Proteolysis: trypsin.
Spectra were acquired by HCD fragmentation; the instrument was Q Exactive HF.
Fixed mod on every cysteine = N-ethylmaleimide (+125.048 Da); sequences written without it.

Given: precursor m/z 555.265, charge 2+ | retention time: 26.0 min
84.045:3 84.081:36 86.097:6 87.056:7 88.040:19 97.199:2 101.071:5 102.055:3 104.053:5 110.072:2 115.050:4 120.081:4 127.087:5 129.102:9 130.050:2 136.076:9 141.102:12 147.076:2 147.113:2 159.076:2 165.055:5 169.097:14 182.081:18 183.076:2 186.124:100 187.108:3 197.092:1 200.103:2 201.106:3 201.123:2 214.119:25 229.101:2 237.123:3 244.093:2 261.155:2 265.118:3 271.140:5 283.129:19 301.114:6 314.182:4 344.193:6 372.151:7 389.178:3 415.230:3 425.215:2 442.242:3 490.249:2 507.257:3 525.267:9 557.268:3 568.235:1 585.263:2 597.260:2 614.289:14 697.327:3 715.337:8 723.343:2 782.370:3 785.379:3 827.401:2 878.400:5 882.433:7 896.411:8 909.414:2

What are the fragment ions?
- 84.045: Imm-Q-NH3
- 87.056: a1
- 88.040: Imm-D
- 101.071: Imm-Q
- 136.076: Imm-Y
- 182.081: y1
- 186.124: a2
- 197.092: b2-NH3
- 200.103: internal QA
- 214.119: b2
- 244.093: internal DQ
- 265.118: y2-H2O
- 271.140: b3
- 283.129: y2
- 301.114: internal GDQ
- 314.182: internal AK(gg)
- 344.193: internal K(gg)T
- 372.151: internal GDQA
- 415.230: internal AK(gg)T
- 442.242: internal QAK(gg)
- 507.257: y3-H2O
- 525.267: y3
- 557.268: a6
- 568.235: b6-NH3
- 585.263: b6
- 827.401: b7
- 878.400: y7-H2O
- 896.411: y7

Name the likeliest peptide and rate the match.
NVGDQAK(gg)TY
Est. probability: 0.99

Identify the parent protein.
Lysosome-Related Organelle protein (lro-1, Q23179), residues 252 to 260.